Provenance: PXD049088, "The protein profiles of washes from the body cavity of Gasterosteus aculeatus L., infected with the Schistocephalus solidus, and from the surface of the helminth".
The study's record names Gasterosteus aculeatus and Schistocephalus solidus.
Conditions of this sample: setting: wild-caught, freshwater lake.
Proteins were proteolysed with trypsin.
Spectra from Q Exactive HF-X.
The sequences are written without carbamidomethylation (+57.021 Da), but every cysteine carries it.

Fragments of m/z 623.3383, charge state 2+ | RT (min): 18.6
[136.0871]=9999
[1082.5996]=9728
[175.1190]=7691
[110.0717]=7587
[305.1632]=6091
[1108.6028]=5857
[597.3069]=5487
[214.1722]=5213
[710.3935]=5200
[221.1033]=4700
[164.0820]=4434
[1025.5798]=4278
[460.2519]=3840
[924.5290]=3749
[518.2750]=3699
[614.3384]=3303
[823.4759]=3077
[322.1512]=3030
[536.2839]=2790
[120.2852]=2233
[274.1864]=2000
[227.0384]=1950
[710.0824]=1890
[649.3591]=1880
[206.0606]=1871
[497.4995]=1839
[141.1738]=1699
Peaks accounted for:
y1	175.1190
y4	460.2519
y5	597.3069
y6	710.3935
y7	823.4759
y8	924.5290
y9	1025.5798
y10	1082.5996
b1	164.0820
b2	221.1033
b3	322.1512
b5	536.2839
b6	649.3591
b5-H2O	518.2750
a1	136.0871
prec-H2O++	614.3384
imm(H)	110.0717
Best match: [+26.0157]-HGTTILHGLDR
Conf.: strong
Mods: an acetaldehyde adduct on the N-terminus
Precursor mass error: -0.4 ppm
Matched intensity: 73%
Cleavages seen: 8 of 10
Order taken from the database: G8-D10